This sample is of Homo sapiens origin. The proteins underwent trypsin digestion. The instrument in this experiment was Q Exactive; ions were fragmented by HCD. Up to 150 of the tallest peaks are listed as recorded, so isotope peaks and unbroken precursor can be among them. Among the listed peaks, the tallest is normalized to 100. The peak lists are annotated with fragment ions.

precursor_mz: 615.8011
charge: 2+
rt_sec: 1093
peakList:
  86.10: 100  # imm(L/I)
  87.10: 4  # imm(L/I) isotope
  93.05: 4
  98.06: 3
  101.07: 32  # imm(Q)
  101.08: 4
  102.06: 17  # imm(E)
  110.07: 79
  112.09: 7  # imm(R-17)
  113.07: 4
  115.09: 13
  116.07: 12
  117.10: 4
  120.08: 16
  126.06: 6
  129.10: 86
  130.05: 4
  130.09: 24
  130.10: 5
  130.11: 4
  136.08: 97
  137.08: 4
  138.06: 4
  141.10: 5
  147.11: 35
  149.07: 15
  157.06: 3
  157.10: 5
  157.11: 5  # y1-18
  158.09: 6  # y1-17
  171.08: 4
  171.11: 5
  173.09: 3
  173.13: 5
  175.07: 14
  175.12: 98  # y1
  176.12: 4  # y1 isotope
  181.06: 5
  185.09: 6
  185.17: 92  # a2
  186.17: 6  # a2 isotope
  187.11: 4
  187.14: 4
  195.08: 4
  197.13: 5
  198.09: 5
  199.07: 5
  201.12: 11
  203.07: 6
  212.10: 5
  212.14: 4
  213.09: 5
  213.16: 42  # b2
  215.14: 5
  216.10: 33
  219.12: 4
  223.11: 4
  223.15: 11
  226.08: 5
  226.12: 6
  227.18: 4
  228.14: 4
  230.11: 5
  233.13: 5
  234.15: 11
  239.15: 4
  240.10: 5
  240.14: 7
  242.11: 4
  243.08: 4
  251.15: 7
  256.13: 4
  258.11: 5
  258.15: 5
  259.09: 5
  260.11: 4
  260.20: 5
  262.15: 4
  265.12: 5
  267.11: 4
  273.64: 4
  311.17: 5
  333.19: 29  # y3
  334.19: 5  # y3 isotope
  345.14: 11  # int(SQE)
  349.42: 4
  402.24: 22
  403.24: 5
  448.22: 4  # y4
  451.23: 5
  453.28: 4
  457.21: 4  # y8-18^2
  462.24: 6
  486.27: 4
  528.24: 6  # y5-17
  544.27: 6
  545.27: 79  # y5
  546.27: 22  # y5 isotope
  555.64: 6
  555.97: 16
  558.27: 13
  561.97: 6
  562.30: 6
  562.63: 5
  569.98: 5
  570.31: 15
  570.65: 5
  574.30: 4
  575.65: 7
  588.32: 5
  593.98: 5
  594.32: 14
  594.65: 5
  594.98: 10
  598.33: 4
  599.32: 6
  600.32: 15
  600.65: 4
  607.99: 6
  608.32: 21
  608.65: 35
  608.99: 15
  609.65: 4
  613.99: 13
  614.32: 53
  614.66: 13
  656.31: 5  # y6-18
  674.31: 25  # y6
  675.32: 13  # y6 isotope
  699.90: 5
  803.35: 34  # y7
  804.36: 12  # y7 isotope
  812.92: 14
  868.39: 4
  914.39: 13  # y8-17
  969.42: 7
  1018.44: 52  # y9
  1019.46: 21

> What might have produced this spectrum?
VLSQEEPDSAR, near certain

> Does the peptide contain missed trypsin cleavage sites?
No site was missed.

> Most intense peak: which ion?
Ion imm(L/I) is the peak at m/z 86.10: the immonium ion of leucine or isoleucine.